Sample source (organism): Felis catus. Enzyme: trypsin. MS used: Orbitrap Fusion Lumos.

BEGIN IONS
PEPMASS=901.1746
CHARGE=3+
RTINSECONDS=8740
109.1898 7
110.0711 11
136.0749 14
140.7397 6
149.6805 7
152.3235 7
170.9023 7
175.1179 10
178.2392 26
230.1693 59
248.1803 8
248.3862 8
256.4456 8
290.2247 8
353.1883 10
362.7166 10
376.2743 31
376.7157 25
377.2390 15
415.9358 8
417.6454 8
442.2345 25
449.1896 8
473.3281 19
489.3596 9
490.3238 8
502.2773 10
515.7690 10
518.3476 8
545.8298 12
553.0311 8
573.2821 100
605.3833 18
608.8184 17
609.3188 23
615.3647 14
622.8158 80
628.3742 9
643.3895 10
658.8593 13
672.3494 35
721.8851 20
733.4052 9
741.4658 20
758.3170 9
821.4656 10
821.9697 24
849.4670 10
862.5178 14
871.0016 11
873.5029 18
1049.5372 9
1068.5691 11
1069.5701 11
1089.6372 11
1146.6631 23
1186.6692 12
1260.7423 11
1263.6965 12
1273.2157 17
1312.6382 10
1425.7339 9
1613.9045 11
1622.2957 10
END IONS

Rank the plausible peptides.
[+229.1629]-ASVAGHMFDVVVIGGGISGLSAAK[+229.1629] (confidence 0.99)

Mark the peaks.
imm H	110.0711
intact tag	230.1693
y1	376.2743
b6²⁺	376.7157
b7²⁺	442.2345
b8²⁺	515.7690
y3	518.3476
b9²⁺	573.2821
y4	605.3833
b5	615.3647
b10²⁺	622.8158
b11²⁺	672.3494
b12²⁺	721.8851
y7	862.5178
y10	1089.6372
y11	1146.6631